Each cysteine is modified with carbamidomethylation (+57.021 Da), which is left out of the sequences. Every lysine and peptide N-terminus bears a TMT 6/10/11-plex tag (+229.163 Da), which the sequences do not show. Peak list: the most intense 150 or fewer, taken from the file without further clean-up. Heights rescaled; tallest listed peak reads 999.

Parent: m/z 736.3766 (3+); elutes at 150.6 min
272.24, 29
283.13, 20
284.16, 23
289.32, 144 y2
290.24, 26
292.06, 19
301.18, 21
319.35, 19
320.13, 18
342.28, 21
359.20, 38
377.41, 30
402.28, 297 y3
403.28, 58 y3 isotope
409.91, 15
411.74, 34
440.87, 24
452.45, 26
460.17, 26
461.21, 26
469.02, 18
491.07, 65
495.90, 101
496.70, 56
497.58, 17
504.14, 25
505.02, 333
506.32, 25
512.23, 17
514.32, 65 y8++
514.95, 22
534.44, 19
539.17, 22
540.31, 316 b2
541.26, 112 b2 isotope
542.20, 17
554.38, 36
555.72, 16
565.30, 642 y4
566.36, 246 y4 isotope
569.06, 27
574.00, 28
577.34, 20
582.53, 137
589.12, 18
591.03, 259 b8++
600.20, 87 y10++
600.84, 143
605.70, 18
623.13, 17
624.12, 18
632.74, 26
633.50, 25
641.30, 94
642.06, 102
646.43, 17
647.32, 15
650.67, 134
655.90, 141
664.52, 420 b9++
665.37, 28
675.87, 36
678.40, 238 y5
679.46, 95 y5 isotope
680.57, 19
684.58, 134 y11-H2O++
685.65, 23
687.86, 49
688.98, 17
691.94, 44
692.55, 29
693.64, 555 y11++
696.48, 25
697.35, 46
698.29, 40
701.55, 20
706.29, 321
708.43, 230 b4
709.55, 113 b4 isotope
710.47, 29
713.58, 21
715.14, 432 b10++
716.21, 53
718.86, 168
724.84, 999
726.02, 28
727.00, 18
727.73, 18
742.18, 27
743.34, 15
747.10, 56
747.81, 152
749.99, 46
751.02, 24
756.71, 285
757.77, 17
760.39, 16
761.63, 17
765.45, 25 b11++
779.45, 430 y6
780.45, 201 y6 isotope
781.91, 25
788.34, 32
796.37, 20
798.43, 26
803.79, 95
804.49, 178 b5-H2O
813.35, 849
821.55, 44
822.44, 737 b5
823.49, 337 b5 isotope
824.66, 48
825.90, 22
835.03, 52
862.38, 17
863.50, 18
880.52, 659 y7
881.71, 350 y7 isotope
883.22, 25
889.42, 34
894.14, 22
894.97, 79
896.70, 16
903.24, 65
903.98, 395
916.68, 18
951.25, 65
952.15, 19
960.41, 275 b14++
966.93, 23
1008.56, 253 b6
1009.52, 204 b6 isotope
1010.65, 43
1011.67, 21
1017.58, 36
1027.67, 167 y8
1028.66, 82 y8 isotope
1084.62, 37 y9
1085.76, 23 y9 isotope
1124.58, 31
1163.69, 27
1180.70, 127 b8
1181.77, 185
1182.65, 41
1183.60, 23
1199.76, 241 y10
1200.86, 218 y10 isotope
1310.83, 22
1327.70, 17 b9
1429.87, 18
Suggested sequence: FYPANWN[Deamidated]GFTTLYINR [near certain, 98%]
Chemical formula: C103[13C]4H148N23[15N]O27; Calculated mass: 2206.1050 Da; Precursor error: +1.3 ppm; Intensity explained: 55%; Cleavages seen: 12 of 15; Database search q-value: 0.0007; Protein: Alpha/beta-glucosidase agdc (PAPYR_7797, A0ABQ8UG69); Residues: 360-375; Taxon: Paratrimastix pyriformis; Measured neutral mass: 2206.108 Da

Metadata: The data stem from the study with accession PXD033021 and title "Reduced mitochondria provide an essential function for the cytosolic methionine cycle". organism=Paratrimastix pyriformis. Sample conditions: material: cells; tmt channels: differential centrifugation subcellular fractions (LOPIT). The protease used was trypsin. Acquisition: CID on Orbitrap Fusion. Fragment tolerance: 0.5 m/z.